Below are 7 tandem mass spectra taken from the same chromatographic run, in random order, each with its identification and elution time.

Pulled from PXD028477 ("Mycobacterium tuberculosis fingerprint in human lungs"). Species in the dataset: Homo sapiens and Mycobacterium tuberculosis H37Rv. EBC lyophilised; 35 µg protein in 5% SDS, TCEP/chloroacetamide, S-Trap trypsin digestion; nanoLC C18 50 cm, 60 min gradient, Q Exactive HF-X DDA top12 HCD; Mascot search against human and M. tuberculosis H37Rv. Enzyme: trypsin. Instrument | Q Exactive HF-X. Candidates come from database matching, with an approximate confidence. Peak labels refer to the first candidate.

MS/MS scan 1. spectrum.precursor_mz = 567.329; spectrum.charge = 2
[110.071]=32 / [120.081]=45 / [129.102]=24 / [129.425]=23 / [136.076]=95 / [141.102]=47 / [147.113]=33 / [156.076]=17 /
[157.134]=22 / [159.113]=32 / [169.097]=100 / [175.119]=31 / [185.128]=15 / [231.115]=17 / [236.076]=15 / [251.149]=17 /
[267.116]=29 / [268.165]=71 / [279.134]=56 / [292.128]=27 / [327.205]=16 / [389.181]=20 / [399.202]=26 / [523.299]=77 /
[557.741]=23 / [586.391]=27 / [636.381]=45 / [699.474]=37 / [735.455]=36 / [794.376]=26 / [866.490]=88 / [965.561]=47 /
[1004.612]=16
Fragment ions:
- 141.10: a2
- 169.10: b2
- 175.12: y1
- 231.12: int. VM
- 268.17: b3
- 399.20: b4
- 523.30: y5
- 636.38: y6
- 735.46: y7
- 866.49: y8
- 965.56: y9
Leading candidate: PAVMVLPGPPR - 99%
Retention time: 44.8 min

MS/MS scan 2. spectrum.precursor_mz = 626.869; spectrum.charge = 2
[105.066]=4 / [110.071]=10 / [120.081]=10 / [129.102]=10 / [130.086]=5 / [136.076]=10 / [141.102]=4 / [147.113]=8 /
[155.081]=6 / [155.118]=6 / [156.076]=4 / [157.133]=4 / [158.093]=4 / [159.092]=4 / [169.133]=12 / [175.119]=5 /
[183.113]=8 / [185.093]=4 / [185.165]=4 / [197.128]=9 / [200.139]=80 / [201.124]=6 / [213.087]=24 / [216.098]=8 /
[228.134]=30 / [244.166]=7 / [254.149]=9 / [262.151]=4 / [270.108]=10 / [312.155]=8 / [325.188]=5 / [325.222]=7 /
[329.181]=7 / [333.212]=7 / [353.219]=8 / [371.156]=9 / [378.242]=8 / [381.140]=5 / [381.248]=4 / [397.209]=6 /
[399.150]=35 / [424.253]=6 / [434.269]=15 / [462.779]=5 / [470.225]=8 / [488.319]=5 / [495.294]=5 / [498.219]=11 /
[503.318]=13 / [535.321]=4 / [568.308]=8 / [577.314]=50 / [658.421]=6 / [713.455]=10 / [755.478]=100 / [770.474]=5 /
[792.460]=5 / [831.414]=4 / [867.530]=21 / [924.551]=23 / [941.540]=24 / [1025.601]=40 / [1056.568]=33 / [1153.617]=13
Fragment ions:
- 129.10: y1-H2O
- 130.09: y1-NH3
- 147.11: y1
- 200.14: a2
- 228.13: b2
- 312.16: b3-NH3
- 325.19: int. GPIG
- 329.18: b3
- 333.21: y3
- 381.25: int. PIGL
- 434.27: y9++
- 462.78: y10++
- 503.32: y5
- 535.32: int. PGPIGL
- 713.46: y7
- 770.47: y8
- 867.53: y9
- 924.55: y10
- 1025.60: y11
Leading candidate: NITGPGPIGLVSK - 99%
Retention time: 44.8 min

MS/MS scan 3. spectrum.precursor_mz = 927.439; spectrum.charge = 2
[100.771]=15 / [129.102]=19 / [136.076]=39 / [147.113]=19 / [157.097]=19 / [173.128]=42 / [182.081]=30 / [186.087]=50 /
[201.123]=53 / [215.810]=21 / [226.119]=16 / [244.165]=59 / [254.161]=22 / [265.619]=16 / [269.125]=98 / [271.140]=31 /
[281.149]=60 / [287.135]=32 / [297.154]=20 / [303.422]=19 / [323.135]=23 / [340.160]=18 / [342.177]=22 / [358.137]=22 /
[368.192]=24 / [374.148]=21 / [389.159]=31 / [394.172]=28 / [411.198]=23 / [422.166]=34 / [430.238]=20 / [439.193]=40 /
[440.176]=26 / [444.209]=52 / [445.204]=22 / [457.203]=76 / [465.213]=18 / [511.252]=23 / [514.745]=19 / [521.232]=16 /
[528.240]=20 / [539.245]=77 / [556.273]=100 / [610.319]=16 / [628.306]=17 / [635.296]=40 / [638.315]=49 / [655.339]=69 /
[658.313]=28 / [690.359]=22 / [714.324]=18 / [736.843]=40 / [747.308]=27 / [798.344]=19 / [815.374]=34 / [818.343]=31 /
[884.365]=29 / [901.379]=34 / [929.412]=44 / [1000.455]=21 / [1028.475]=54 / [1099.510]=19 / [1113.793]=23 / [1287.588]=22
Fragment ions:
- 129.10: a2
- 136.08: immonium Y
- 157.10: b2
- 182.08: y1
- 269.13: int. TAN-H2O
- 271.14: b3
- 281.15: y2
- 287.14: int. TAN
- 342.18: b4
- 358.14: int. GNAD
- 374.15: int. VC(cam)GG
- 439.19: b5-H2O
- 440.18: b5-NH3
- 457.20: b5
- 539.25: b6-NH3
- 556.27: b6
- 638.32: y6
- 655.34: b7
- 798.34: b8-NH3
- 815.37: b8
- 929.41: b10
- 1028.48: b11
- 1287.59: b14
Leading candidate: VGNADVVC(cam)GGVSTANATVY - 99%
Retention time: 48.2 min

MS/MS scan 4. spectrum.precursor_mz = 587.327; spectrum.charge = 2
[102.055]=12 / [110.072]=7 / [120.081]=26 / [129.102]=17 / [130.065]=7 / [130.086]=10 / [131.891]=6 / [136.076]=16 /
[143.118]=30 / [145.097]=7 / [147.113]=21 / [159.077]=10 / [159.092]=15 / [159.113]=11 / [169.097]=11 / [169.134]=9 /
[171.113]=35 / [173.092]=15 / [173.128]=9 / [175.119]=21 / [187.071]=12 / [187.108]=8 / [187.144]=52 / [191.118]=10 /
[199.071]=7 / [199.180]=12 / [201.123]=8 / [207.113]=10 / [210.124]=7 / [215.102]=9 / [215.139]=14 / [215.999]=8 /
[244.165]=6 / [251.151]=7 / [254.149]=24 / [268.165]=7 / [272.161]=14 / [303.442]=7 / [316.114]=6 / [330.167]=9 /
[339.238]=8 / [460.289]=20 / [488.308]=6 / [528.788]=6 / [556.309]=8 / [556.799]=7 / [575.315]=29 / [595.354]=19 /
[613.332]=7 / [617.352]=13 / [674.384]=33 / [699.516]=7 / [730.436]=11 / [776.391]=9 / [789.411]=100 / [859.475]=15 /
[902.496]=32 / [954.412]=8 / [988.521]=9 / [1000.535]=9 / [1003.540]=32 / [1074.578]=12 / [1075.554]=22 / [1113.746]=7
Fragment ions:
- 143.12: a2
- 145.10: int. AT-CO
- 159.08: int. DA-CO
- 171.11: b2
- 173.09: int. AT
- 175.12: y1
- 187.07: int. DA
- 187.11: int. DV-CO
- 187.14: int. TI-CO
- 215.10: int. DV
- 215.14: int. TI
- 244.17: a3
- 254.15: b3-H2O
- 272.16: b3
- 330.17: int. TID
- 460.29: y4
- 528.79: y10-H2O++
- 575.32: y5
- 674.38: y6
- 789.41: y7
- 902.50: y8
- 1003.54: y9
- 1074.58: y10
Leading candidate: VATIDVDALTR - 99%
Retention time: 45.0 min

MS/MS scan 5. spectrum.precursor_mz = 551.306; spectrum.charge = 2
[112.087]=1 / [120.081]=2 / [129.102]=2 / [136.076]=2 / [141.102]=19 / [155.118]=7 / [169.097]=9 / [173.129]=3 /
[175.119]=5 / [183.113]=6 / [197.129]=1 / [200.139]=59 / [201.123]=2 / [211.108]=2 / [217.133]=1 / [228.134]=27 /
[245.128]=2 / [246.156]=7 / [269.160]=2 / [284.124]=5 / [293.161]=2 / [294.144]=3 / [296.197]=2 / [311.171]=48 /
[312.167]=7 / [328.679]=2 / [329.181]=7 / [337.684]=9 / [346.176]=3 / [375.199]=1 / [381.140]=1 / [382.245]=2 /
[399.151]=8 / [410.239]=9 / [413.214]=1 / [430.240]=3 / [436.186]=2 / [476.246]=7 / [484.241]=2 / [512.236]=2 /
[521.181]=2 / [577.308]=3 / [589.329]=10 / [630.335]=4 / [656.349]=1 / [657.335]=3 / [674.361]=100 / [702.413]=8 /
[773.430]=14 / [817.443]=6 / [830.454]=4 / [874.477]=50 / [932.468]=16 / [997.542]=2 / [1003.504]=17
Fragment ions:
- 112.09: immonium R-NH3
- 120.08: immonium F
- 173.13: int. TV-CO
- 175.12: y1
- 183.11: int. TV-H2O
- 197.13: int. VP
- 200.14: a2
- 201.12: int. TV
- 211.11: b2-NH3
- 217.13: int. PF-CO
- 228.13: b2
- 245.13: int. PF
- 311.17: b3-H2O
- 312.17: y3-NH3
- 328.68: y6-H2O++
- 329.18: b3
- 337.68: y6++
- 346.18: int. PFT
- 410.24: b4-H2O
- 413.21: y4-NH3
- 430.24: y4
- 577.31: y5
- 656.35: y6-H2O
- 657.34: y6-NH3
- 674.36: y6
- 874.48: y8
Leading candidate: NITVPFTPGR - 99%
Retention time: 43.6 min

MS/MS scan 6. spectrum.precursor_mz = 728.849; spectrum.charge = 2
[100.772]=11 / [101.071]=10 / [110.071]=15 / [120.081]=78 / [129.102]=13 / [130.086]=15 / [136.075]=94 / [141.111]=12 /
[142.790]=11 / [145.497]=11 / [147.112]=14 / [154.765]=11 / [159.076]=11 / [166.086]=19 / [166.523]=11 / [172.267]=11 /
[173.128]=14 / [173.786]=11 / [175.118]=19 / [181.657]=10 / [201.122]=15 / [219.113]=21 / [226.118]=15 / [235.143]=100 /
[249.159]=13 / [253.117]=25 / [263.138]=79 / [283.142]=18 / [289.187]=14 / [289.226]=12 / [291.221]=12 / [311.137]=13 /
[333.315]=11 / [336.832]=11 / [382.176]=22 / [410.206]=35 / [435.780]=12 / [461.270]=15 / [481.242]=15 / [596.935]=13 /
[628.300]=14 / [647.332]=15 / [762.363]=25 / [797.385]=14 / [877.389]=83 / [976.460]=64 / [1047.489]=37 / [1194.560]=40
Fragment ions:
- 120.08: immonium F
- 129.10: y1-H2O
- 130.09: y1-NH3
- 136.08: immonium Y
- 147.11: y1
- 201.12: y2-NH3
- 219.11: int. FA
- 235.14: a2
- 263.14: b2
- 283.14: int. YF-CO
- 289.19: y3
- 311.14: int. YF
- 382.18: int. YFA
- 410.21: b3
- 461.27: y5
- 481.24: b4
- 647.33: y7
- 762.36: y8
- 877.39: y9
- 976.46: y10
- 1047.49: y11
- 1194.56: y12
Leading candidate: VYFAVDDADATAAK - 99%
Retention time: 39.0 min

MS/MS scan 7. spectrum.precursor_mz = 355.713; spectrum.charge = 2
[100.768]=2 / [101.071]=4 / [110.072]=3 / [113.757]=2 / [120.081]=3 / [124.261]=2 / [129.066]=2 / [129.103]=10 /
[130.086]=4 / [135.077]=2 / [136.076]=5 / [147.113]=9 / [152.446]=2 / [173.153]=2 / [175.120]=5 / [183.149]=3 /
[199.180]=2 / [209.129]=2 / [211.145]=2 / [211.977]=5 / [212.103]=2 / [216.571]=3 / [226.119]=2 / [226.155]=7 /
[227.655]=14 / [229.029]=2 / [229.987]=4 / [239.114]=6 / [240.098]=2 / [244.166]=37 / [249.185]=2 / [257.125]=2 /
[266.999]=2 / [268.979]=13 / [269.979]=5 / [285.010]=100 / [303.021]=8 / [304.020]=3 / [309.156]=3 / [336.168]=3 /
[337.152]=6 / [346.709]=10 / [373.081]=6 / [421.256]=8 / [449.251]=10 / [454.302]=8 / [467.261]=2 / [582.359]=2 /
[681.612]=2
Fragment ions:
- 101.07: a1
- 129.10: y1-H2O
- 130.09: y1-NH3
- 147.11: y1
- 226.12: int. GAP
- 226.16: y2-H2O
- 227.66: y4++
- 239.11: b3-H2O
- 240.10: b3-NH3
- 244.17: y2
- 257.13: b3
- 336.17: b4-H2O
- 337.15: b4-NH3
- 346.71: p-H2O++
- 449.25: b5-H2O
- 454.30: y4
- 467.26: b5
- 582.36: y6
Leading candidate: QGAPLPK - 95%
Retention time: 16.4 min